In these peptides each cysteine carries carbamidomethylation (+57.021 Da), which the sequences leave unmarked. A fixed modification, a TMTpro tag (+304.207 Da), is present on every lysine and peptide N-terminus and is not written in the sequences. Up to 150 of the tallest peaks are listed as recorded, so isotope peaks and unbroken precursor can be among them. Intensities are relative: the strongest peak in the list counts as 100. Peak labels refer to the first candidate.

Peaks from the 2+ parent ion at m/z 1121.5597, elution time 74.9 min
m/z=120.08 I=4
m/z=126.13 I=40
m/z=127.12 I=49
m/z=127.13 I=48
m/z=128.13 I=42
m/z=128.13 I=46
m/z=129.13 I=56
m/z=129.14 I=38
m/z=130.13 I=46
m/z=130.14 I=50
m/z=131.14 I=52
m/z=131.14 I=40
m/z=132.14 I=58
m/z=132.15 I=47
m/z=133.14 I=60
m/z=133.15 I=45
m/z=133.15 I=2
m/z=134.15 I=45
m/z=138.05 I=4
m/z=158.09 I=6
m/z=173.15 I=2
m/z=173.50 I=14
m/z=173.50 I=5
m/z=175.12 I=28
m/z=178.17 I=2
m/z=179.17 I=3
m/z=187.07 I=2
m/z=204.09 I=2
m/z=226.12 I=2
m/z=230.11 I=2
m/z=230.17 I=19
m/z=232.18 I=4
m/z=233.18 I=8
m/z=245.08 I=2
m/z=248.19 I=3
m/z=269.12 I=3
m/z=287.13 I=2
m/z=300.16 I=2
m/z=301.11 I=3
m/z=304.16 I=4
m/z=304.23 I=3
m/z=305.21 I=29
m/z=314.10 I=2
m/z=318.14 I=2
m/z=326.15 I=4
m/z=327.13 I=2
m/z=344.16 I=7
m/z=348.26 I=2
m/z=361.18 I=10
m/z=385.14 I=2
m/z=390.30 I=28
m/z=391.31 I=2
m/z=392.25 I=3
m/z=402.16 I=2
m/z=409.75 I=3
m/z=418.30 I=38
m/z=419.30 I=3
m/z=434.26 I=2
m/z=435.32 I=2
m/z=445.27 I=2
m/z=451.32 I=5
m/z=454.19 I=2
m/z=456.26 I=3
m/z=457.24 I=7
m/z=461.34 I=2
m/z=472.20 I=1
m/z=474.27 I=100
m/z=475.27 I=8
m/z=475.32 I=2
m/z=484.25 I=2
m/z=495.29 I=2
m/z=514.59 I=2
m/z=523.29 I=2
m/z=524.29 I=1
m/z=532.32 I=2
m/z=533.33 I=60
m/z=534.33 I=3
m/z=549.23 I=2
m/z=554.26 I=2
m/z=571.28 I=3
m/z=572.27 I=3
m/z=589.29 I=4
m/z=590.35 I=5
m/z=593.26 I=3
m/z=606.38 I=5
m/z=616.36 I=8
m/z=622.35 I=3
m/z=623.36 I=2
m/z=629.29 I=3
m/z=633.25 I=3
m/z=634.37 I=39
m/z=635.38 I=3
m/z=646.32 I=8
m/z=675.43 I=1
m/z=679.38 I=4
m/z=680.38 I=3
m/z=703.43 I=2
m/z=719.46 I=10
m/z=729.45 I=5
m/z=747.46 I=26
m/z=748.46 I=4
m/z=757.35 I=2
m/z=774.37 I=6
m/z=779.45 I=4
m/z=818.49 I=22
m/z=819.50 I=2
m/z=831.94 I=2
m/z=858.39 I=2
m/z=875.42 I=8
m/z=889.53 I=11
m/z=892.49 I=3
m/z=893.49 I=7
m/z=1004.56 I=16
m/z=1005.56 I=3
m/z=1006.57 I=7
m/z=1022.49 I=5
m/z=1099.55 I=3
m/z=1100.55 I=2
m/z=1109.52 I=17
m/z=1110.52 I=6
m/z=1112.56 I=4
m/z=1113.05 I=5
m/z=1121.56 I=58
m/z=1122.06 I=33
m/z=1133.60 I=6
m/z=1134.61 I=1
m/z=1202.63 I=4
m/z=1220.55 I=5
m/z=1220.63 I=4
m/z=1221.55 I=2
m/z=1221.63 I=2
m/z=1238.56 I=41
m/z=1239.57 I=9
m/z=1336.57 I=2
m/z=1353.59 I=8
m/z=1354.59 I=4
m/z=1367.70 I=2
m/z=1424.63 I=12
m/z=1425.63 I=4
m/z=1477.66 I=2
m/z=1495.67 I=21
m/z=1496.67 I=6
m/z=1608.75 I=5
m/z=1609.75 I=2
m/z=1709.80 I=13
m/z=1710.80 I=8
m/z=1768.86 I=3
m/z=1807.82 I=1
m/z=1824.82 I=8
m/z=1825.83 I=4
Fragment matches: 474.27 = y4; 133.14 = reporter ion; 533.33 = b2; 132.14 = reporter ion; 1121.56 = parent++; 129.13 = reporter ion; 131.14 = reporter ion; 130.14 = reporter ion; 127.12 = reporter ion; 127.13 = reporter ion; 132.15 = reporter ion; 128.13 = reporter ion; 130.13 = reporter ion; 134.15 = reporter ion; 133.15 = reporter ion; 128.13 = reporter ion; 1238.56 = y11; 126.13 = reporter ion; 131.14 = reporter ion; 634.37 = b3; 129.14 = reporter ion; 418.30 = b1; 1122.06 = parent++ M+1; 305.21 = tag ion; 175.12 = y1; 390.30 = a1; 747.46 = b4; 818.49 = b5; 1495.67 = y14; 1109.52 = y10; 1004.56 = b7; 1709.80 = y16; 1424.63 = y13; 889.53 = b6; 719.46 = a4; 361.18 = y3; 1239.57 = y11 M+1; 875.42 = y8; 616.36 = b3-H2O; 1824.82 = y17; 646.32 = y6; 1710.80 = y16 M+1; 1353.59 = y12; 475.27 = y4 M+1; 344.16 = y3-NH3; 457.24 = y4-NH3; 1496.67 = y14 M+1; 774.37 = y7; 1133.60 = b8; 158.09 = y1-NH3; 1110.52 = y10 M+1; 1220.55 = y11-H2O; 1608.75 = y15; 606.38 = a3; 1113.05 = parent-H2O++ M+1; 729.45 = b4-H2O; 1022.49 = y9; 1825.83 = y17 M+1; 1112.56 = parent-H2O++; 1425.63 = y13 M+1; 589.29 = y5; 120.08 = Imm-F; 748.46 = b4 M+1; 1220.63 = b9; 1354.59 = y12 M+1; 304.16 = y2; 1202.63 = b9-H2O; 635.38 = b3 M+1; 572.27 = y5-NH3; 534.33 = b2 M+1; 419.30 = b1 M+1; 1768.86 = b14; 571.28 = y5-H2O; 456.26 = y4-H2O; 301.11 = int(QGD); 1005.56 = b7 M+1; 629.29 = y6-NH3; 1367.70 = b10; 287.13 = y2-NH3; 1609.75 = y15 M+1; 757.35 = y7-NH3; 1221.55 = y11-H2O M+1; 402.16 = int(TQGD); 391.31 = a1 M+1; 300.16 = int(LGE); 230.11 = int(TQ); 858.39 = y8-NH3; 1221.63 = b9 M+1; 245.08 = int(DE); 187.07 = int(AD); 1336.57 = y12-NH3; 819.50 = b5 M+1; 133.15 = reporter ion; 1477.66 = y14-H2O; 1134.61 = b8 M+1
Interpretation: IDTIAADESFTQGDLGER
Match probability: 99%
Modifications: only the fixed ones
Monoisotopic mass: 2241.1086 Da
Precursor error: -1.7 ppm
Explained intensity: 90%
Cleavages seen: 17 of 17
Stretches of unproven order: none

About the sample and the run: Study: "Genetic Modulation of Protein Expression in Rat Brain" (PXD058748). The sample derives from Rattus norvegicus. Sample details: material: whole brain. enzyme=trypsin. Run on Orbitrap Fusion, fragmented with HCD.